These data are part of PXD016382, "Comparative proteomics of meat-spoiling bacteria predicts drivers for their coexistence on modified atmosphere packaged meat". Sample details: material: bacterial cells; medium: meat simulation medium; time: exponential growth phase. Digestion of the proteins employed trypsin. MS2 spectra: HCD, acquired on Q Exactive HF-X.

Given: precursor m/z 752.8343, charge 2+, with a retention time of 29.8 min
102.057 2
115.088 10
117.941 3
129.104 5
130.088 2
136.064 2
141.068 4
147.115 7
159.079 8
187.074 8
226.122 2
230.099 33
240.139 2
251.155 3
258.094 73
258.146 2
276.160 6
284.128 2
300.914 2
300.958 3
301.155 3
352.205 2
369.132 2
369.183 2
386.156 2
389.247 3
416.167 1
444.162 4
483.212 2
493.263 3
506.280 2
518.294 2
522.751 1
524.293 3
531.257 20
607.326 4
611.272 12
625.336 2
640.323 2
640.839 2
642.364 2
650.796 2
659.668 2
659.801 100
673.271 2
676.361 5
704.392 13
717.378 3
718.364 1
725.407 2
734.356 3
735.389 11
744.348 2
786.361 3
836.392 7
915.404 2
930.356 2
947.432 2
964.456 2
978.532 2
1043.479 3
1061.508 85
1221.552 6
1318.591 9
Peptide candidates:
1. GEPC(cam)PQC(cam)GTEIEK | 0.99
Chemical formula: C60H97N17O24S2; Share of listed intensity explained: 80%; Bonds covered: 10 of 12; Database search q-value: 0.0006; Protein match: Formamidopyrimidine-DNA glycosylase (mutM, A0A1D2JZZ8); Location: 245-257; Organism: Brochothrix thermosphacta
Labelled peaks:
147.115 y1
276.160 y2
389.247 y3
518.294 y4
676.361 y6
836.392 y7
964.456 y8
1061.508 y9
531.257 y9++
1221.552 y10
611.272 y10++
1318.591 y11
659.801 y11++
187.074 b2
284.128 b3
444.162 b4
129.104 y1-H2O
130.088 y1-NH3
258.146 y2-H2O
947.432 y8-NH3
522.751 y9-NH3++
650.796 y11-H2O++
159.079 a2
416.167 a4
226.122 int(PQ)
230.099 int(PC(cam)-CO)
258.094 int(PC(cam))
386.156 int(C(cam)PQ)
483.212 int(PC(cam)PQ)
673.271 int(PQC(cam)GTE)
102.057 immonium E